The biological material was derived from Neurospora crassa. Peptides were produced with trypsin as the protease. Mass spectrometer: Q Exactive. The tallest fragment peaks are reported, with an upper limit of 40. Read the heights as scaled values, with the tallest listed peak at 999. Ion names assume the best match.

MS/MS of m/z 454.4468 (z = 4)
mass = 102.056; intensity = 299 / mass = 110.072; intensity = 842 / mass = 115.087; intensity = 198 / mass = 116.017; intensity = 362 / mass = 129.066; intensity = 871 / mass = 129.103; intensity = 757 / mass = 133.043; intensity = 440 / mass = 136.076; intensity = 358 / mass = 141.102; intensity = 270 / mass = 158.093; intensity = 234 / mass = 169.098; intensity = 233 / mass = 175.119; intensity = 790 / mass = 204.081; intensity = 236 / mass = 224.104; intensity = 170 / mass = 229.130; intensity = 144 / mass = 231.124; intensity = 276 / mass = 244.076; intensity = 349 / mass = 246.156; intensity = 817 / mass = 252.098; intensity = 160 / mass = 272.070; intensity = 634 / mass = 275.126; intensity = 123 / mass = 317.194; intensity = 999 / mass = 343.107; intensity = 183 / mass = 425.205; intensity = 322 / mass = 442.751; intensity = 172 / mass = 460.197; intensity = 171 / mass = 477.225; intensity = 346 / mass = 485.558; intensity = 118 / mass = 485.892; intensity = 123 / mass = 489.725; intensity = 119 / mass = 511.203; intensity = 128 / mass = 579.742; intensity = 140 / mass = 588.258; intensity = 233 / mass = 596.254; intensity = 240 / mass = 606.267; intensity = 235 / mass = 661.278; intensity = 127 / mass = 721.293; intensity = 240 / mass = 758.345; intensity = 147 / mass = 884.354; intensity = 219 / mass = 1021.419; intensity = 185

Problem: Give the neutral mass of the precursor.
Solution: A neutral mass of 1813.758 Da follows from (m/z − 1.00728) × 4.

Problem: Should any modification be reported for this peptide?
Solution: Yes. Modification entry: carbamidomethylation on C2 and carbamidomethylation on C12.

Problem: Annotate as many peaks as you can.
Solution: y1 175.119 | y2 246.156 | y3 317.194 | y4 477.225 | y5 606.267 | y6 721.293 | y7 884.354 | y8 1021.419 | y9^2 579.742 | y12^3 485.558 | y1-NH3 158.093 | y2-NH3 229.130 | y4-NH3 460.197 | y5-H2O 588.258 | b2-H2O 272.070 | b3-H2O 343.107 | b10-H2O^2 596.254 | a1 102.056 | int AP-CO 141.102 | int AP 169.098 | int HH 275.126 | imm(H) 110.072 | imm(C(cam)) 133.043 | imm(Y) 136.076 | y12^3 iso1 485.892

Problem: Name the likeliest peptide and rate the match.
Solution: EC[Carbamidomethyl]APAKHHYDEC[Carbamidomethyl]AAR (0.99)

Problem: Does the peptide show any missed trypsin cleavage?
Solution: Missed after K6; count 1.

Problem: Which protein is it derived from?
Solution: Cytochrome b-c1 complex subunit 6, mitochondrial (qcr6, V5IM94), residues 91 to 105.

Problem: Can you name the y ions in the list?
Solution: y1, y2, y3, y4, y5, y6, y7, y8, y9 and y12.

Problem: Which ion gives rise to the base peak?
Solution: The annotation at m/z 317.194 is y3, which stands for the last 3 residues (AAR), charge 1+.